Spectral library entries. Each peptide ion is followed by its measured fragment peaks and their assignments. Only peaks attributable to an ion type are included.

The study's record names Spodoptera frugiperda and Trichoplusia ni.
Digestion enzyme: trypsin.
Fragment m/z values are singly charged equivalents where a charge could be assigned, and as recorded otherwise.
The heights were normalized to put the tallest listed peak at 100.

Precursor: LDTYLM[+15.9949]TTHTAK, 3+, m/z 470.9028
1) 129.103 17 [y1-H2O]
2) 130.087 12 [y1-NH3]
3) 136.076 100 [Y immonium]
4) 147.113 30 [y1]
5) 201.124 58 [a2]
6) 218.151 15 [y2]
7) 229.118 57 [b2]
8) 237.124 91 [TY-CO internal]
9) 239.114 9 [TH internal]
10) 265.120 31 [TY internal]
11) 319.199 37 [y3]
12) 456.259 13 [y4]
13) 459.739 18 [y8(2+)]
14) 541.276 13 [y9(2+)]
15) 557.312 11 [y5]
16) 658.352 60 [y6]
17) 741.393 86 [y7-CH4SO]
18) 805.395 77 [y7]
19) 854.477 56 [y8-CH4SO]
20) 918.469 82 [y8]
Match confidence: 0.99